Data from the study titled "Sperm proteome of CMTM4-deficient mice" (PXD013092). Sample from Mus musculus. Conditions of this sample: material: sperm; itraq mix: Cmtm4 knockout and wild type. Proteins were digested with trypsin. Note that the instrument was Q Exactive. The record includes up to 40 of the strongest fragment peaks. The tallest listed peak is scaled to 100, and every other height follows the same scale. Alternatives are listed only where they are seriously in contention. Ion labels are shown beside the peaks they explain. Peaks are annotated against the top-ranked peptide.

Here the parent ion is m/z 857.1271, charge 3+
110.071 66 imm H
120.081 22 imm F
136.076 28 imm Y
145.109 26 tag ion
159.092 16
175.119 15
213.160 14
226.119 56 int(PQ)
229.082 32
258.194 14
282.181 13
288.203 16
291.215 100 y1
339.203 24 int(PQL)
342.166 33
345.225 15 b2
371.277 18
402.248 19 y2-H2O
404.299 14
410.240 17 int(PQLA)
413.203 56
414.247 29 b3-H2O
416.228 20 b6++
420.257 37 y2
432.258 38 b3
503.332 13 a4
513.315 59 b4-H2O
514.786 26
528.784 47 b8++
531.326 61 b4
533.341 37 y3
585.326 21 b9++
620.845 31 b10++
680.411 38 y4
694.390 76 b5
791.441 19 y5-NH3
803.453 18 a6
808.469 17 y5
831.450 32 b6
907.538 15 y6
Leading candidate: [iTRAQ4plex]-SLSVYHPQLAYC[Carbamidomethyl]VVQFLEK[iTRAQ4plex] 99%
Modifications: an iTRAQ 4-plex tag on the N-terminus, carbamidomethylation on C12 and an iTRAQ 4-plex tag on K19
Chemical formula: C114[13C]6H185N27[15N]2O31S
Matched intensity: 79%
Cleavages seen: 14 of 18